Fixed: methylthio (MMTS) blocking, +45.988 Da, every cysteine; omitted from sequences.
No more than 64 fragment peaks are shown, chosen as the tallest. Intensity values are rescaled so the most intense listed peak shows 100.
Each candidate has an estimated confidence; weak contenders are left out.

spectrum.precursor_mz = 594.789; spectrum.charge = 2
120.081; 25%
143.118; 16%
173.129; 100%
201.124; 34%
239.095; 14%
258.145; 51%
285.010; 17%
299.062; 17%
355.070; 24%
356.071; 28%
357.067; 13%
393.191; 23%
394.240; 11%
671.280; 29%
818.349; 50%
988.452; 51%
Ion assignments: y3+ +MSR at 393.191, y5+ +YD at 671.280, y6+ +F at 818.349, y8+ +GL at 988.452, b2+ +SL at 201.124, b3+ +G at 258.145, a2+ at 173.129, immonium F at 120.081
What it could be:
#1 SLGLFYDMSR (99%)
Mods: none; Calculated monoisotopic mass: 1187.5645 Da; Neutral mass: 1187.563 Da; Order not fixed by the main ion series: S1-L2, Y6-D7, M8-R10

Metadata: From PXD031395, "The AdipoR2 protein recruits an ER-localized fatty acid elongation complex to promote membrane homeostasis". The study's record names Caenorhabditis elegans and Homo sapiens. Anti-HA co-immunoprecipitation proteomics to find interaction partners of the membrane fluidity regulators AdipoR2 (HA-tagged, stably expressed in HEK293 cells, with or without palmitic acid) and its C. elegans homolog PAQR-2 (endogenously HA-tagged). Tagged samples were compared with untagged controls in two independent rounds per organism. Recorded for this sample: material: whole worms; extract: anti-HA immunoprecipitate; method: Q Exactive HF, HCD. The protease here was trypsin. These are HCD spectra.